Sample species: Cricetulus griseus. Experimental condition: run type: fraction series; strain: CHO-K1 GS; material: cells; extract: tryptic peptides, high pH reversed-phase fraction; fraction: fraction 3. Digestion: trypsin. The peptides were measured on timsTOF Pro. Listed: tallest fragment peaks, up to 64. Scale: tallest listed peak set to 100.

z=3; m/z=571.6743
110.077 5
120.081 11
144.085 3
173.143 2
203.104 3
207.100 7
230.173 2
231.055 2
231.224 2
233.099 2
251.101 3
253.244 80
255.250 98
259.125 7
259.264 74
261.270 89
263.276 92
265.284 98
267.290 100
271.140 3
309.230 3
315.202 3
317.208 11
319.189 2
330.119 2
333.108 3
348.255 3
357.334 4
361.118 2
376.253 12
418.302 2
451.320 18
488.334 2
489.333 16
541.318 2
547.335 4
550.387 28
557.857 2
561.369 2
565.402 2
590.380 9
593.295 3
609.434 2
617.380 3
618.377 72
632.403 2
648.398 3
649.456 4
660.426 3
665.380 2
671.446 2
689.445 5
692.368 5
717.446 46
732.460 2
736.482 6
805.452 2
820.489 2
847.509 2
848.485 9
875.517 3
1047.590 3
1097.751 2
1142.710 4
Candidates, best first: {"[TMTpro]-ALEVMESVVK[TMTpro]": "99%"}
Modified residues: a TMTpro tag on the N-terminus and a TMTpro tag on K10
Chemical formula: C64[13C]14H135N13[15N]4O22S
Mass error: -1.7 ppm
Explained intensity: 22%
Residues whose order the peaks leave open: none
Labelled peaks: 618.38 b(3)+, 717.45 b(4)+, 550.39 y(2)+, 451.32 y(1)+, 489.33 b(2)+, 376.25 b(1)+, 590.38 a(3)+, 848.49 b(5)+, 736.48 y(4)+, 649.46 y(3)+, 348.26 a(1)+, 820.49 a(5)+